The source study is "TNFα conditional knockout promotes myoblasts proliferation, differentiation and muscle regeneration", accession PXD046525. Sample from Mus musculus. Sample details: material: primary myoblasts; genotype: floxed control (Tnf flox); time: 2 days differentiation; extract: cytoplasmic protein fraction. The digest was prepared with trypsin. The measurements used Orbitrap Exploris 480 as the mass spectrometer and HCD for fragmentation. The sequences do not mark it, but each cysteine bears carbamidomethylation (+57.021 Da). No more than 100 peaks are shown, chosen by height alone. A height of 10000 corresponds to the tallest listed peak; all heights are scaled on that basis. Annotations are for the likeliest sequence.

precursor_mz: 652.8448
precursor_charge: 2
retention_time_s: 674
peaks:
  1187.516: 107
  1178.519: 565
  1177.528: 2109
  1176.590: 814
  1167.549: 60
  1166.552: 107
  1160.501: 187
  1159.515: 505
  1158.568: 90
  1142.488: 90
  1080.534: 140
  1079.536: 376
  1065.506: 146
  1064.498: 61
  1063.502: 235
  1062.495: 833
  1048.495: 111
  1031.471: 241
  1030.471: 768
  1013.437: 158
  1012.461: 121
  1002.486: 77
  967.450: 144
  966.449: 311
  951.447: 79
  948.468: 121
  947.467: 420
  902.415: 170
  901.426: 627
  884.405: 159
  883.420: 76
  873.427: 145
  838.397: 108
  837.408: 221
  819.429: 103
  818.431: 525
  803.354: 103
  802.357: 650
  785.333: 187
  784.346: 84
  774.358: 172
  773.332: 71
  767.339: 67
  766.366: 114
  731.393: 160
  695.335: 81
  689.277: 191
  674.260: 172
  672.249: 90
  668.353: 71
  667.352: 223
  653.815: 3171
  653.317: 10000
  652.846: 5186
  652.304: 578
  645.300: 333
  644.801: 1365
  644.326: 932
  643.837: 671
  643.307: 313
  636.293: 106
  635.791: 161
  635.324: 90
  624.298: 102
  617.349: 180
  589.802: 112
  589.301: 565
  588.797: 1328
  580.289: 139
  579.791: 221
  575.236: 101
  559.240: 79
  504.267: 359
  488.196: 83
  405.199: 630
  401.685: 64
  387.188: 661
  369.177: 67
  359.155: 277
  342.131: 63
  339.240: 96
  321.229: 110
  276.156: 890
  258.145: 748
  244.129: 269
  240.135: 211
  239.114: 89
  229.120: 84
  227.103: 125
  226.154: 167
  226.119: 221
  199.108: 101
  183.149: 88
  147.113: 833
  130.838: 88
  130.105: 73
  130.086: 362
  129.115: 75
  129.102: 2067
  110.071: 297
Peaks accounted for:
147.113,y1 +K
369.177,y3 +AE[Cation:Na]
624.298,y6 +PGT
695.335,y7 +A
766.366,y8 +A
837.408,y9 +A
966.449,y10 +E
1079.536,y11 +L
1176.590,y12 +P
588.797,y12^2
226.154,b2 +KP
339.240,b3 +L
1158.568,b12
579.791,b12^2
129.102,y1-H2O
130.086,y1-NH3
321.229,b3-H2O
643.837,prec-H2O^2
644.326,prec-NH3^2
652.846,prec^2
226.119,internal APG
240.135,internal AAP
130.105,y1-H2O M+1
580.289,b12^2 M+1
589.301,y12^2 M+1
589.802,y12^2 M+2
967.450,y10 M+1
1080.534,y11 M+1
Likeliest peptide: KPLEAAAPGTAEK with a sodium ion in place of a proton (+21.982 Da) (unlocalised) (fairly confident, 90%)
Species: Mus musculus
Neutral mass: 1303.675 Da